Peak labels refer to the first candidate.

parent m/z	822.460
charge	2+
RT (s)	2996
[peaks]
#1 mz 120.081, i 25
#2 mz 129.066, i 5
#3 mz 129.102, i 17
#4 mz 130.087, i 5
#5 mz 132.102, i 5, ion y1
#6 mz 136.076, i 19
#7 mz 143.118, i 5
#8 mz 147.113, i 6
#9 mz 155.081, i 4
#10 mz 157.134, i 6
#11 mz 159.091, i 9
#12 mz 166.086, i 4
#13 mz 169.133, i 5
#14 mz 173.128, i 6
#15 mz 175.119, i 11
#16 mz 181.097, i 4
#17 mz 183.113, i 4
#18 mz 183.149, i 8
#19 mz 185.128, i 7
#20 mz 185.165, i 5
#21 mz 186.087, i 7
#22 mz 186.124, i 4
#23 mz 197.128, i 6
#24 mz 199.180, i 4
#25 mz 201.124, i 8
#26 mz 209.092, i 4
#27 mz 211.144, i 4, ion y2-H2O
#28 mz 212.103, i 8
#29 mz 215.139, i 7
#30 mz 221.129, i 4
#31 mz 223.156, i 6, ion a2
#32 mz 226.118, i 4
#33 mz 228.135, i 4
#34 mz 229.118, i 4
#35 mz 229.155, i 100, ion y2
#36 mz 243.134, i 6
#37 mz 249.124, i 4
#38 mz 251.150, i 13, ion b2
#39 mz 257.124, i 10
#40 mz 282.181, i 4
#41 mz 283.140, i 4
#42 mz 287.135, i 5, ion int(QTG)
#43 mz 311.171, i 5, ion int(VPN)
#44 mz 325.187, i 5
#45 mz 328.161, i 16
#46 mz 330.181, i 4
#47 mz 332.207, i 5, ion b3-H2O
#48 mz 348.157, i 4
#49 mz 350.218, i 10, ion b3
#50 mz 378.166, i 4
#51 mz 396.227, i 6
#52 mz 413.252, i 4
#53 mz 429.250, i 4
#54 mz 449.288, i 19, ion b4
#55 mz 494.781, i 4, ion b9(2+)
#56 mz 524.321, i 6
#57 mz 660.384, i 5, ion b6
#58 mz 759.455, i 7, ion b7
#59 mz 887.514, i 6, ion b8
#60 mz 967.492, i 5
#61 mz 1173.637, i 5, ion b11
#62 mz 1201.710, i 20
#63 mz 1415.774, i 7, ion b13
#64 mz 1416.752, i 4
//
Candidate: HLVVPNVQTGQLEPL
Reliability: 99%
Other contenders: none in contention
Chemical formula: C74H122N20O22 | Calculated mass: 1642.9043 Da | Share of listed intensity explained: 39% | Backbone bonds with an ion: 10 of 14 | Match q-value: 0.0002 | Species: Mus musculus | Precursor neutral mass: 1642.905 Da | Residues whose order the peaks leave open: H1-L2, P5-N6, G10-Q11, L12-E13

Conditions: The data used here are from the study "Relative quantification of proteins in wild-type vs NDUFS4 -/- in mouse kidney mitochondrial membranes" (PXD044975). The sample is from Mus musculus. Protease for the digest: trypsin. Tandem mass spectra were obtained on Q Exactive HF by means of HCD fragmentation.